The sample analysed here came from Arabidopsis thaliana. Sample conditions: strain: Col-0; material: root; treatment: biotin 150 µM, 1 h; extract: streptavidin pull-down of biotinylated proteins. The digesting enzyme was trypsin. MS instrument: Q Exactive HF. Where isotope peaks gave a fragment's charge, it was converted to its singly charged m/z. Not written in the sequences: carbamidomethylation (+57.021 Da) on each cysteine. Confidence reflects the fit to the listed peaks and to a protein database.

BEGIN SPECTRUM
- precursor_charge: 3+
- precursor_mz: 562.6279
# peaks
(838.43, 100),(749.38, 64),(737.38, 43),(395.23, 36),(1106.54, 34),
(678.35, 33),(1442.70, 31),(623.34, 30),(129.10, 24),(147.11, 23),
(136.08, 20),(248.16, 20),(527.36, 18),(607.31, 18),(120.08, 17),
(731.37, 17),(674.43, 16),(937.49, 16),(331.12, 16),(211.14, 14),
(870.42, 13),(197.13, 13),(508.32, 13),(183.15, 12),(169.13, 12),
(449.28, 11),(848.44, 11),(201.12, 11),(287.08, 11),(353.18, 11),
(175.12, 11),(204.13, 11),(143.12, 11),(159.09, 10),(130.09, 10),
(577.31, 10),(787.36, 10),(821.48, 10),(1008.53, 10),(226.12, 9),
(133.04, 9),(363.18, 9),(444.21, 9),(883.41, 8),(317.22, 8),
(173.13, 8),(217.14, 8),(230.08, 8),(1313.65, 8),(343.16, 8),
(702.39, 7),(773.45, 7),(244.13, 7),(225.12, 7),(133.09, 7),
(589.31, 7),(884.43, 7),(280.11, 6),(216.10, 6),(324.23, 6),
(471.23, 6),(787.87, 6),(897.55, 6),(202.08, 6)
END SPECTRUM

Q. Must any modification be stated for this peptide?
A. No, there is none to report.

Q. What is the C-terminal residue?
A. That is lysine (K).

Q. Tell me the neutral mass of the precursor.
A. 1684.862 Da, the result of (m/z minus 1.00728) times 3.

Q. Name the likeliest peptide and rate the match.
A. DKYSLAAVTNDIFTK, 99%

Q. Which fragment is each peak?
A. y7 (838.43) | b7 (749.38) | y6 (737.38) | y3 (395.23) | b6 (678.35) | y5 (623.34) | y1-H2O (129.10) | y1 (147.11) | imm Y (136.08) | y2 (248.16) | b5 (607.31) | imm F (120.08) | b7-H2O (731.37) | y8 (937.49) | internal TND (331.12) | y4 (508.32) | internal SL (201.12) | y1-NH3 (130.09) | y9 (1008.53) | b2-H2O (226.12) | internal TNDI (444.21) | internal SL-CO (173.13) | internal ND (230.08) | internal NDI (343.16) | b2 (244.13) | b5-H2O (589.31) | internal TN (216.10) | internal ND-CO (202.08)

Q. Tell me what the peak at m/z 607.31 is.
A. For m/z 607.31, the assignment is b5: the first 5 residues (DKYSL), charge 1+.

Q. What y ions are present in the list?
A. y1, y2, y3, y4, y5, y6, y7, y8 and y9.

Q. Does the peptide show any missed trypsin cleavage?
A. 1, after K2.

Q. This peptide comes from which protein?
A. Urease accessory protein G (UREG, O64700), residues 99 to 113; number of other genes with the same peptide: 2.